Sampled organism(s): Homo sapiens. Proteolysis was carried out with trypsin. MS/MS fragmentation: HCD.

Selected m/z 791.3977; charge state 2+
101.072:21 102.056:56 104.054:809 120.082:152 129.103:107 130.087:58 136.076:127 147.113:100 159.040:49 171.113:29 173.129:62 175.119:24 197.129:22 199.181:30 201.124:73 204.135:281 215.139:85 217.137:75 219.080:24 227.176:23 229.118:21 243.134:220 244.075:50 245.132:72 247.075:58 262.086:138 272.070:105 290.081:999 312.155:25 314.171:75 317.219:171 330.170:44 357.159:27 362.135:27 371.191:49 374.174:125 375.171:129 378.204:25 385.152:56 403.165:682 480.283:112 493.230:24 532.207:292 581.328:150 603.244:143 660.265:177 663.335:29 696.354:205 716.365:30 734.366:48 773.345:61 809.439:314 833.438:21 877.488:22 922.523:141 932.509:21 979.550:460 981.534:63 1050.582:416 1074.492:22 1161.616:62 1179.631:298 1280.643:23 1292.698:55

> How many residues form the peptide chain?
Peptide length = 14 residues.

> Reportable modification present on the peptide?
Yes. To report: carbamylation on the N-terminus.

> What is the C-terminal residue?
K, lysine.

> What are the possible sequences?
  (carb)-DMLEAGILDTYLGK (almost certain)

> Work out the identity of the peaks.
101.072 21 ?
102.056 56 immonium E
104.054 809 immonium M
120.082 152 ?
129.103 107 y1-H2O
130.087 58 y1-NH3
136.076 127 immonium Y
147.113 100 y1
159.040 49 b1
171.113 29 GI internal
173.129 62 ?
175.119 24 ?
197.129 22 ?
199.181 30 IL-CO internal
201.124 73 LD-CO internal
204.135 281 y2
215.139 85 LE-CO internal
217.137 75 ML-CO internal
219.080 24 ?
227.176 23 IL internal
229.118 21 LD internal
243.134 220 LE internal
244.075 50 ?
245.132 72 ML internal
247.075 58 ?
262.086 138 a2
272.070 105 b2-H2O
290.081 999 b2
312.155 25 ?
314.171 75 LEA internal
317.219 171 y3
330.170 44 ?
357.159 27 ?
362.135 27 ?
371.191 49 LEAG internal
374.174 125 MLE internal
375.171 129 a3
378.204 25 TYL internal
385.152 56 b3-H2O
403.165 682 b3
480.283 112 y4
493.230 24 LDTY internal
532.207 292 b4
581.328 150 y5
603.244 143 b5
660.265 177 b6
663.335 29 ?
696.354 205 y6
716.365 30 ?
734.366 48 ?
773.345 61 b7
809.439 314 y7
833.438 21 ?
877.488 22 ?
922.523 141 y8
932.509 21 ?
979.550 460 y9
981.534 63 ?
1050.582 416 y10
1074.492 22 ?
1161.616 62 y11-H2O
1179.631 298 y11
1280.643 23 ?
1292.698 55 y12

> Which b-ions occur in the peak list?
b1, b2, b3, b4, b5, b6 and b7.

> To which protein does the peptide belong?
T-complex protein 1 subunit theta (CCT8, P50990), residues 491 to 504.